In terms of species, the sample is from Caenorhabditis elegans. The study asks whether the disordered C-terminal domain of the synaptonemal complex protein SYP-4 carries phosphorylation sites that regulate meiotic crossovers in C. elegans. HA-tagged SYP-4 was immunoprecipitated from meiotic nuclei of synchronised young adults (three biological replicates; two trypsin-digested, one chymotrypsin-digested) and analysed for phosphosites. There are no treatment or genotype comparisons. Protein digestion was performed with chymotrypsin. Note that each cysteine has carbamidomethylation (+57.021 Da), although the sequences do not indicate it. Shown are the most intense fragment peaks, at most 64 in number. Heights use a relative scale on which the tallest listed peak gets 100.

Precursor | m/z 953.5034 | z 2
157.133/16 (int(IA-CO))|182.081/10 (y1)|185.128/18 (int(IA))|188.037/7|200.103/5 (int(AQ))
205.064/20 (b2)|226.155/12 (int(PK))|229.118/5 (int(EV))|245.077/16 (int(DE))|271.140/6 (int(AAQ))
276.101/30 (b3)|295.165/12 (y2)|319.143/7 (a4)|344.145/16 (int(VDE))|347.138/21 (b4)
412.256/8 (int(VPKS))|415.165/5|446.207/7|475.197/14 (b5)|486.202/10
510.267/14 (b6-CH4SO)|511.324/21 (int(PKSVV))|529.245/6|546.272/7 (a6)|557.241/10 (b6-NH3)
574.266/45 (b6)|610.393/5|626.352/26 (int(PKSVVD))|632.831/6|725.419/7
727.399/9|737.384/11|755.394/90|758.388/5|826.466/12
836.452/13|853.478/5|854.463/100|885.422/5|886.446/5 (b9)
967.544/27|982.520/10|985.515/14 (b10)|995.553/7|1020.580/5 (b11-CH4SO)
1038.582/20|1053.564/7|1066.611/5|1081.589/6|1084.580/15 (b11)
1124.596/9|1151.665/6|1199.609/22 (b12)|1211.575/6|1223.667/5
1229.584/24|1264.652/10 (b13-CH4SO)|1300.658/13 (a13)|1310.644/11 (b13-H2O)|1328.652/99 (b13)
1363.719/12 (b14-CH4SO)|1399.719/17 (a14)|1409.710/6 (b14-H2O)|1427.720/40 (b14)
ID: GM[Oxidation]AAQVPKSVVDEVIALY (99%)
Elemental formula: C85H140N20O27S
Monoisotopic mass: 1904.9918 Da
Error: +0.3 ppm
Explained intensity: 58%
Cleavages seen: 13 of 17
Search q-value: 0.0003
Protein: Sphingosine-1-phosphate lyase (spl-1, Q9Y194)
Position in protein: 522-539
Protein's organism: Caenorhabditis elegans
Observed mass: 1904.992 Da
Stretches of unproven order: G1-M2, P7-S9, I15-A16